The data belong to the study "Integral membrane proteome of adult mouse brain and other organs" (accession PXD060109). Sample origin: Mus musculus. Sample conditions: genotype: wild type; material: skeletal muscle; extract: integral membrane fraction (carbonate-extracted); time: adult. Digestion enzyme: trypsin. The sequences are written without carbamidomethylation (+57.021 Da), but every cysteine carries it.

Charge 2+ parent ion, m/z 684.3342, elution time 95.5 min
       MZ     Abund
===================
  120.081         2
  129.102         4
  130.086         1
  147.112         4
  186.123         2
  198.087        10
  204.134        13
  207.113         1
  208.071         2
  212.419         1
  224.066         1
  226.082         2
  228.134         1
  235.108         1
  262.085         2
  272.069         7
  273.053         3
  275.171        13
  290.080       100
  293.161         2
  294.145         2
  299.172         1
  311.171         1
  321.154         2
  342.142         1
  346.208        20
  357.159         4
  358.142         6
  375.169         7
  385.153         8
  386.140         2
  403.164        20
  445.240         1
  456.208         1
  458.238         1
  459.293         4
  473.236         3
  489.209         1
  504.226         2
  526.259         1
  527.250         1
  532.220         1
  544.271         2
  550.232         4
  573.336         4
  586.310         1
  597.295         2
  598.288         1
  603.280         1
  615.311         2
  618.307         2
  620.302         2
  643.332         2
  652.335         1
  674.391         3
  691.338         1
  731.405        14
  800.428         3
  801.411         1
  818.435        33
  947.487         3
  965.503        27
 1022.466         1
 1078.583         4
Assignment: (+27.99)-NM(+15.99)LFSGTNIAAGK
Probability correct: 80%
Other possibilities: n/a
Measured neutral mass: 1366.654 Da
Assigned peaks: y1 (147.112); y2 (204.134); y3 (275.171); y4 (346.208); y5 (459.293); y6 (573.336); y8 (731.405); y9 (818.435); y10 (965.503); y11 (1078.583); b2 (290.080); b3 (403.164); b4 (550.232); b9 (1022.466); y1-H2O (129.102); y1-NH3 (130.086); y2-H2O (186.123); y9-H2O (800.428); y9-NH3 (801.411); y10-H2O (947.487); b2-CH4SO (226.082); b2-H2O (272.069); b2-NH3 (273.053); b3-H2O (385.153); b3-NH3 (386.140); b4-H2O (532.220); a2 (262.085); a3 (375.169); parent-CH4SO(2+) (652.335); int(FS-CO) (207.113); int(NI) (228.134); int(FS) (235.108); int(NIA) (299.172); imm. F (120.081)